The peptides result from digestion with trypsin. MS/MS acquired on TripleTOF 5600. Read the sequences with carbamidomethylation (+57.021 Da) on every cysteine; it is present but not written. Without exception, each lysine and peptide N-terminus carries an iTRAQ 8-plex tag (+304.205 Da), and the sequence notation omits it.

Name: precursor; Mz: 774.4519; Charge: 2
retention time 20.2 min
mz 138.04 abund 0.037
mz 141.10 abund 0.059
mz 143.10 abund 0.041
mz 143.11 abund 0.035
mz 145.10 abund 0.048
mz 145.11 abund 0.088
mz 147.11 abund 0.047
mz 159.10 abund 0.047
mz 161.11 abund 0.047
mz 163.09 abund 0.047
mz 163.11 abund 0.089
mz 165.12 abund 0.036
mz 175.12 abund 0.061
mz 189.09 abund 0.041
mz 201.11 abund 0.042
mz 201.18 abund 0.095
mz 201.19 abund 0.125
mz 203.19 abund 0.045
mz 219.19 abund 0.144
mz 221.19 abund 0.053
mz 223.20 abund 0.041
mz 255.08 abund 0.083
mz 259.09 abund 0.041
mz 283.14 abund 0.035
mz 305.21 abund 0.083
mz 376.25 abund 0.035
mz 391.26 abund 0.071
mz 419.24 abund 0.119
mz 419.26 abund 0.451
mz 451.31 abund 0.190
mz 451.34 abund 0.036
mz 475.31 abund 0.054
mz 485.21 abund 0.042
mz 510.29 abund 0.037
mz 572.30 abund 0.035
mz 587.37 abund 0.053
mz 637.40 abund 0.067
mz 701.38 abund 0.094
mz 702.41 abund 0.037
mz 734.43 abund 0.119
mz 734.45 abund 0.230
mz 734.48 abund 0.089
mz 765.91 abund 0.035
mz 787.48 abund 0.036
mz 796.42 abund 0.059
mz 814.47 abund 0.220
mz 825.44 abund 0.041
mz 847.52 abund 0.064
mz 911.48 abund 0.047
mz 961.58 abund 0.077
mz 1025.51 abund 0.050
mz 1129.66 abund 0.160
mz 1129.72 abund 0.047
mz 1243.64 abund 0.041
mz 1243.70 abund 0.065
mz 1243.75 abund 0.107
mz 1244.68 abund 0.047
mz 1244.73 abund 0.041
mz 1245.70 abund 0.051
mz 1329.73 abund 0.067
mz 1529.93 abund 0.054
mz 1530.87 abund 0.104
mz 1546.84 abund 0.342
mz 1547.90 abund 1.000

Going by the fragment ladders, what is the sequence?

Converting the precursor at m/z 774.4519 (2+) to neutral mass gives 1546.889 Da.

Stepping through the y ions from the C-terminus, beginning from water plus a proton (19.018):
y1 451.31: +432.29 = K(+304.21)
y2 637.40: +186.09 = W
y3 734.45: +97.05 = P
y4 847.52: +113.07 = L/I
y5 961.58: +114.06 = N
y7 1129.66: +168.08 = maybe A + P; order not shown
Gap from the last y ion to MH+: 418.24 = N with the terminal +304.21

b ions: N-terminus first, starting mass one proton (1.007):
b1 419.26: +418.25 = N with the terminal +304.21
b 701.38: +282.12 = an unread stretch
b 814.47: +113.09 = L/I
From the last b ion up to MH+ less water: 715.42 = an unread stretch

What the steps support is N<gap 168.08>NLPWK; they leave the rest open. L is written for L/I.

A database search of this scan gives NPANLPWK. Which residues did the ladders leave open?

Gap 168.08 -> PA (168.090)
Its calculated mass is 1546.908 Da, and the precursor gives 1546.889.

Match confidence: 0.99
Matched peaks:
451.31  y1
637.40  y2
734.45  y3
847.52  y4
961.58  y5
1129.66  y7
419.26  b1
701.38  b4
814.47  b5
391.26  a1
1547.90  parent
283.14  internal-PAN
305.21  whole tag